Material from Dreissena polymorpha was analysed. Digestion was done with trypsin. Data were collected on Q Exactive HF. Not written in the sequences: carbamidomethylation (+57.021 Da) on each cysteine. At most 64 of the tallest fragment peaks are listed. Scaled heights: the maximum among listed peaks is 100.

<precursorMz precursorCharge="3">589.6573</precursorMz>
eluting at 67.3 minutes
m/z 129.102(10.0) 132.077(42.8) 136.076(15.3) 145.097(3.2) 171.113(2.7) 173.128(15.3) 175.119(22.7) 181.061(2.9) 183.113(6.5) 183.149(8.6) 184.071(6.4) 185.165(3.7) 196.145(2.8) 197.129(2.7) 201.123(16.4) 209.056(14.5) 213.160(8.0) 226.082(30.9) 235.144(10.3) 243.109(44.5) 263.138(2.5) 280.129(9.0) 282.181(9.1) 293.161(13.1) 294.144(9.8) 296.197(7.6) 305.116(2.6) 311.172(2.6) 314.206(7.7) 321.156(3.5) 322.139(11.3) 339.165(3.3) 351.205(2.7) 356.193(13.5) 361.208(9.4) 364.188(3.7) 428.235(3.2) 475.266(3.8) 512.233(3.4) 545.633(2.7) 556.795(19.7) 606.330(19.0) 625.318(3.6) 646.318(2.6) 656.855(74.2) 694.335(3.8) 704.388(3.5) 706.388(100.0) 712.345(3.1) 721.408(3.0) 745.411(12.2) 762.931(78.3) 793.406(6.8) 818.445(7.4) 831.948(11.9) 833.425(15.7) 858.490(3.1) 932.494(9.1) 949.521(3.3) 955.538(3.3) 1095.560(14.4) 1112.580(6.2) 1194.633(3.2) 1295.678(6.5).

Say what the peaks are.
m/z 175.119: y1
m/z 721.408: y5
m/z 361.208: y5 2+
m/z 949.521: y7
m/z 475.266: y7 2+
m/z 1112.580: y8
m/z 556.795: y8 2+
m/z 606.330: y9 2+
m/z 656.855: y10 2+
m/z 706.388: y11 2+
m/z 762.931: y12 2+
m/z 243.109: b2
m/z 356.193: b3
m/z 818.445: b7
m/z 428.235: y3-NH3
m/z 704.388: y5-NH3
m/z 833.425: y6-NH3
m/z 932.494: y7-NH3
m/z 1095.560: y8-NH3
m/z 1194.633: y9-NH3
m/z 1295.678: y10-NH3
m/z 226.082: b2-NH3
m/z 339.165: b3-NH3
m/z 173.128: internal-VT-CO
m/z 183.113: internal-VT-H2O
m/z 185.165: internal-IV-CO
m/z 201.123: internal-VT
m/z 213.160: internal-IV
m/z 235.144: internal-VY-CO
m/z 263.138: internal-VY
m/z 296.197: internal-IVT-H2O
m/z 314.206: internal-IVT
m/z 364.188: internal-TVY
m/z 136.076: Imm-Y

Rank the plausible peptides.
NQIVTVYVEYLNRR
Probability correct: 0.99

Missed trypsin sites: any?
The chain stayed uncut after R13, which makes 1.

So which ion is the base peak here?
You are looking at y11 2+ at m/z 706.388, which corresponds to the last 11 residues (VTVYVEYLNRR), charge 2+.

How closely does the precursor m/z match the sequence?
Since the calculated m/z is 589.6564, the error works out to +1.4 ppm.